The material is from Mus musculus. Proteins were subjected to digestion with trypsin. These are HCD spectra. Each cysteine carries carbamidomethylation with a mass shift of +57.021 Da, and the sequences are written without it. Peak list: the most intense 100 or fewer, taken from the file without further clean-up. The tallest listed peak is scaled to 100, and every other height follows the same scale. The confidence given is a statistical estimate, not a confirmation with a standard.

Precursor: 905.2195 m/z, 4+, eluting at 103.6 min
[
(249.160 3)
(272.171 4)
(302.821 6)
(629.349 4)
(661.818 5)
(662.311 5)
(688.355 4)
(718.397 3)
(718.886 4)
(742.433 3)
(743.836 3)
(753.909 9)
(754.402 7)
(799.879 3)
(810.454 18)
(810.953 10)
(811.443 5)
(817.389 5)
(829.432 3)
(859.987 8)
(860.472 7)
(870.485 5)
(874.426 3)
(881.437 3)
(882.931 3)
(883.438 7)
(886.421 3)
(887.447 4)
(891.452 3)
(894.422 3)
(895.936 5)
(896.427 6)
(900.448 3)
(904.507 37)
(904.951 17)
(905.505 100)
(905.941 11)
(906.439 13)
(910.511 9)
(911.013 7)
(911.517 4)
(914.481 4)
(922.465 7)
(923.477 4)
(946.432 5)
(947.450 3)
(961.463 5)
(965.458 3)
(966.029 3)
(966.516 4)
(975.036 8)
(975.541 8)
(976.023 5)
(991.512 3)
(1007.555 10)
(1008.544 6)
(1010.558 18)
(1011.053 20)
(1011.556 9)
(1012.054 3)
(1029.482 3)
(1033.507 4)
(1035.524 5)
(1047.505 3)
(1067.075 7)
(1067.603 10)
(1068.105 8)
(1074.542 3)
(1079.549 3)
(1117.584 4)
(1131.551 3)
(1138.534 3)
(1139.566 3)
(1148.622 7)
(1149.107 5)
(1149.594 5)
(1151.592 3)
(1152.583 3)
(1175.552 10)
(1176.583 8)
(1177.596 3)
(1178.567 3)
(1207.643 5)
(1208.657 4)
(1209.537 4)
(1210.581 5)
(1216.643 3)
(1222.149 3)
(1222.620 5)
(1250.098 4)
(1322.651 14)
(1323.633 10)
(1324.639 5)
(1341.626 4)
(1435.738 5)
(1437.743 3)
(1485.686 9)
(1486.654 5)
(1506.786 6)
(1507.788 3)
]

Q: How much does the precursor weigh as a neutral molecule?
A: Mass (neutral) 3616.849 Da, computed as (m/z − 1.00728) × 4.

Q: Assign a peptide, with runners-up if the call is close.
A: KDTLTEEETQFYIAETVLAIDSIHQLGFIHR
P(correct): 0.99

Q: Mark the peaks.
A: y5 (629.35), b11++ (661.82), b6 (688.36), y12++ (718.40), y6 (742.43), y13++ (753.91), b13++ (799.88), y14++ (810.45), y14++ iso1 (810.95), b7 (817.39), y15++ (859.99), y7 (870.49), y16++ (910.51), y16++ iso1 (911.01), y16++ iso2 (911.52), b8 (946.43), y17-H2O++ (966.03), y17-NH3++ (966.52), y17++ (975.04), y17++ iso1 (975.54), y8 (1007.56), y18++ (1010.56), y18++ iso1 (1011.05), y18++ iso2 (1011.56), y18++ iso3 (1012.05), b9-H2O (1029.48), b9 (1047.51), y19++ (1067.08), b20-H2O++ (1139.57), y20++ (1148.62), b10 (1175.55), y21++ (1222.15), b12 (1485.69)